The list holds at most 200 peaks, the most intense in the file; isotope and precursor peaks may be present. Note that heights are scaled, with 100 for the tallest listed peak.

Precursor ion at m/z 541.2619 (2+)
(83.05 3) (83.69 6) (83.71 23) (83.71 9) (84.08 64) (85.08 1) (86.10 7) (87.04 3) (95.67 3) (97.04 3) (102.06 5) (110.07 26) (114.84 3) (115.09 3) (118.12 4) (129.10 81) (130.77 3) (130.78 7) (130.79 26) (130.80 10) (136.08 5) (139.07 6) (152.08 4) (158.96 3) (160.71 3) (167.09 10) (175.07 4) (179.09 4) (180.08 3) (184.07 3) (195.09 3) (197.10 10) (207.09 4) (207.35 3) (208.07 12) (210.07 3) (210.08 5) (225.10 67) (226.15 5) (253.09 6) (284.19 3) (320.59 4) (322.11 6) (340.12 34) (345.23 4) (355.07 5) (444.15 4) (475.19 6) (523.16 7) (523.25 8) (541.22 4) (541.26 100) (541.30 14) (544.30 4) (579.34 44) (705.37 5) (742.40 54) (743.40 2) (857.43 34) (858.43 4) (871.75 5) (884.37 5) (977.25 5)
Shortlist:
* SHDYPHRVA [99%]
Modified residues: none | Calculated monoisotopic mass: 1080.5101 Da | Bond coverage: 4 of 8 | Protein match: Tyrosine-protein phosphatase non-receptor type 2 (PTPN2, P17706) | Position in protein: 29-37 | Precursor neutral mass: 1080.509 Da
Fragment ions: y3+ at 345.23; y5+ at 579.34; y6+ at 742.40; y7+ at 857.43; b2+ at 225.10; b3+ at 340.12; b2-H2O+ at 207.09; b3-H2O+ at 322.11; a2+ at 197.10; prec++ at 541.26; HD internal at 253.09; immonium H at 110.07; immonium Y at 136.08; y6+ isotope at 743.40; y7+ isotope at 858.43

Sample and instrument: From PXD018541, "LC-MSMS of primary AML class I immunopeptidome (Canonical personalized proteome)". The sample was prepared from Homo sapiens. Sample conditions: material: leukemic blasts; clinical group: acute myeloid leukemia; extract: MHC class I peptides. These peptides were analyzed without prior protease digestion. MS used: Q Exactive HF.